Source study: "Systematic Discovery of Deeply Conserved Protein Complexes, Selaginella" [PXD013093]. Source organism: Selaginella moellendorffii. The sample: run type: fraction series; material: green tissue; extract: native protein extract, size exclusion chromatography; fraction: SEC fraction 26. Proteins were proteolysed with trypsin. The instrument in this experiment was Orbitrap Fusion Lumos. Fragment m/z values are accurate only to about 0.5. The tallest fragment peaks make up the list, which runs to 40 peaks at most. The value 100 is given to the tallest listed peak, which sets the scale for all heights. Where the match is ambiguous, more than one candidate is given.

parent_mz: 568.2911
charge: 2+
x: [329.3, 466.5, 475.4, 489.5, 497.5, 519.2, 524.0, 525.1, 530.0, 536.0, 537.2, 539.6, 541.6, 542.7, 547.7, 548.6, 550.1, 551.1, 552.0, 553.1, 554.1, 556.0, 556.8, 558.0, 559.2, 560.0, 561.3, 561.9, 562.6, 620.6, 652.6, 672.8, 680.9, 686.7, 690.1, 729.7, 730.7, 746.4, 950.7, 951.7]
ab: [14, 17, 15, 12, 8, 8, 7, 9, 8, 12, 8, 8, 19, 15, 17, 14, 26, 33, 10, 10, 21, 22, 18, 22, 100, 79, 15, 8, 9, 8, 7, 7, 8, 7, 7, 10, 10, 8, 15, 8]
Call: GTVEEYKGPR
Reliability: 0.90
Mods: none
Formula: C49H78N14O17
Intensity explained: 22%
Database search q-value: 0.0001
From protein: Protein disulfide-isomerase (SELMODRAFT_142613, D8R0G0)
Observed mass: 1134.568 Da
Identified fragments: 329.3 is y3 | 620.6 is y5 | 489.5 is y8(2+) | 539.6 is y9(2+) | 559.2 is p-H2O(2+)